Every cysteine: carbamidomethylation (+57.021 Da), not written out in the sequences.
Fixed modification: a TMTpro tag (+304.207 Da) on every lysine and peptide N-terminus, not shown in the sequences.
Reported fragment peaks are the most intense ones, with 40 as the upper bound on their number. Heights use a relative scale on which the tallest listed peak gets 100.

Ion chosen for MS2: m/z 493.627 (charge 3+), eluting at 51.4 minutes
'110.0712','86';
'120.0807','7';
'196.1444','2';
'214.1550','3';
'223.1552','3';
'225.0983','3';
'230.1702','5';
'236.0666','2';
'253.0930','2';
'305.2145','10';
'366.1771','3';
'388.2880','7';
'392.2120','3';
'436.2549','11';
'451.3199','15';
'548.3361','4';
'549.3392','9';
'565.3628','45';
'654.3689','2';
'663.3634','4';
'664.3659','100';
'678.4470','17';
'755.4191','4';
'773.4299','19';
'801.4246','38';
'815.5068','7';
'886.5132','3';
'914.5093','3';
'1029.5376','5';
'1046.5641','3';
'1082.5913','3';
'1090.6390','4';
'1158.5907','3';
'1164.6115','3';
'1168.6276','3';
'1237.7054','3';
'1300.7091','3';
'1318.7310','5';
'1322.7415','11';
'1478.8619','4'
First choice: MLDHLNK
Estimated probability: 0.99
Formula: C53[13C]14H113N13[15N]4O17S
Bond coverage: 6 of 6
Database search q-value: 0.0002
Order not shown by the fragments: none
Peaks accounted for:
| m/z | ion |
|---|---|
| 110.0712 | imm. H |
| 225.0983 | internal-DH-CO |
| 253.0930 | internal-DH |
| 305.2145 | cleaved tag |
| 366.1771 | internal-LDH |
| 392.2120 | b4-H2O++ |
| 436.2549 | b1 |
| 451.3199 | y1 |
| 548.3361 | y2-NH3 |
| 549.3392 | b2 |
| 565.3628 | y2 |
| 664.3659 | b3 |
| 678.4470 | y3 |
| 773.4299 | a4 |
| 801.4246 | b4 |
| 815.5068 | y4 |
| 886.5132 | a5 |
| 914.5093 | b5 |
| 1478.8619 | prec |

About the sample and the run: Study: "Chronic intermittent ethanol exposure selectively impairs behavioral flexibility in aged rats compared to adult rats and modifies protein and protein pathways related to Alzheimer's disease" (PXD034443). Sample from Rattus norvegicus. Sample details: material: hippocampus; time: young adult (8 weeks old at start); tmt mix: ethanol gavage and water gavage rats; fraction: 11. Digest: trypsin. Run on Q Exactive HF.